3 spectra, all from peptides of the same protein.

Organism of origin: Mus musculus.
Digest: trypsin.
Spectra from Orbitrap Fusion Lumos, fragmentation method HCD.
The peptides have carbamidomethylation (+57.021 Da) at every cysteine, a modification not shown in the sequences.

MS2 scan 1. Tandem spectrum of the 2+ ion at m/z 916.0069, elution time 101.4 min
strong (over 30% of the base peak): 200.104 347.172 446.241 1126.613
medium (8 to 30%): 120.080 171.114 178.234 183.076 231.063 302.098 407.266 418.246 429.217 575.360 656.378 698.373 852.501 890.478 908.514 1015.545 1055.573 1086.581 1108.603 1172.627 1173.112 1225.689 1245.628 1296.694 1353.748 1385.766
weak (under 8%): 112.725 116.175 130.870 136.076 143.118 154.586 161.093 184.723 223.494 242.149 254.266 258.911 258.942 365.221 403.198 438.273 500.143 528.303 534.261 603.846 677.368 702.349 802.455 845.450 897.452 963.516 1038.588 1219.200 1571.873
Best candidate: AQFVPLPVSVSVEFAVAA [almost certain]
Ions assigned: 161.093: y2; 1385.766: y14; 200.104: b2; 347.172: b3; 446.241: b4; 656.378: b6; 852.501: b8; 1353.748: b13; 242.149: y3-18; 183.076: b2-17; 429.217: b4-17; 1108.603: b11-17; 418.246: a4; 143.118: internal-AV-28; 171.114: internal-AV; 407.266: internal-VPLP; 120.080: immonium F

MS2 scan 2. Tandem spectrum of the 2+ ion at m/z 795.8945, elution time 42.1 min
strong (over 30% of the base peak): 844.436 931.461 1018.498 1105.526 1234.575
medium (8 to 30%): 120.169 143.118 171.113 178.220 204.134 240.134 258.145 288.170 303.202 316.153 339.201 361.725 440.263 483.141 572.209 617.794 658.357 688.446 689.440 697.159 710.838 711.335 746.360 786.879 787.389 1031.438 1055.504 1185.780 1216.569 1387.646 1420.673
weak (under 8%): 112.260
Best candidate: VASVESSSGEAFHVGK [almost certain]
Ions assigned: 204.134: y2; 303.202: y3; 440.263: y4; 658.357: y6; 844.436: y8; 931.461: y9; 1018.498: y10; 1105.526: y11; 1234.575: y12; 617.794: y12^2; 1420.673: y14; 710.838: y14^2; 746.360: y15^2; 171.113: b2; 258.145: b3; 1387.646: b14; 1216.569: y12-18; 240.134: b3-18; 339.201: b4-18; 143.118: a2; 786.879: prec-18^2; 787.389: prec-17^2; 316.153: internal-SVE; 711.335: y14^2+i

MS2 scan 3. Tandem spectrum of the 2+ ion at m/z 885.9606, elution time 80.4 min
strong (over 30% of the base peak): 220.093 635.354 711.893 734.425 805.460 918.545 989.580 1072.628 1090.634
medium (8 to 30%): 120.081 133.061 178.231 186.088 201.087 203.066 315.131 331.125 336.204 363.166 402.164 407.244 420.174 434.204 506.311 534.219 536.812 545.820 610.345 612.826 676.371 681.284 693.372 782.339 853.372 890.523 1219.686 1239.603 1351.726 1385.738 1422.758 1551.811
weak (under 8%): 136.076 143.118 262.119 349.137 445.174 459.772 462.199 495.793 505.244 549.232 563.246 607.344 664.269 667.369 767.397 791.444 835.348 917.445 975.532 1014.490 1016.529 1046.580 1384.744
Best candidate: VVHAVEVALATFNAESN [almost certain]
Ions assigned: 133.061: y1; 220.093: y2; 349.137: y3; 420.174: y4; 534.219: y5; 681.284: y6; 782.339: y7; 853.372: y8; 336.204: b3; 407.244: b4; 506.311: b5; 635.354: b6; 734.425: b7; 805.460: b8; 918.545: b9; 459.772: b9^2; 989.580: b10; 1090.634: b11; 545.820: b11^2; 1351.726: b13; 676.371: b13^2; 1422.758: b14; 711.893: b14^2; 1551.811: b15; 203.066: y2-17; 331.125: y3-18; 402.164: y4-18; 664.269: y6-17; 835.348: y8-18; 1072.628: b11-18; 536.812: b11-18^2; 1219.686: b12-18; 610.345: b12-18^2; 667.369: b13-18^2; 767.397: b15-18^2; 186.088: internal-NA; 201.087: internal-AE; 262.119: internal-FN; 315.131: internal-NAE; 363.166: internal-TFN; 434.204: internal-ATFN; 462.199: internal-FNAE; 120.081: immonium F

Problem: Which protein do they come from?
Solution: Alpha-2-HS-glycoprotein (AHSG, P12763, Bos taurus).

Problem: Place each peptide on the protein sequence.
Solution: VVHAVEVALATFNAESN (160-176), AQFVPLPVSVSVEFAVAA (188-205), VASVESSSGEAFHVGK (318-333).

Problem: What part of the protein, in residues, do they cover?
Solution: 51 of 359 residues covered (14%).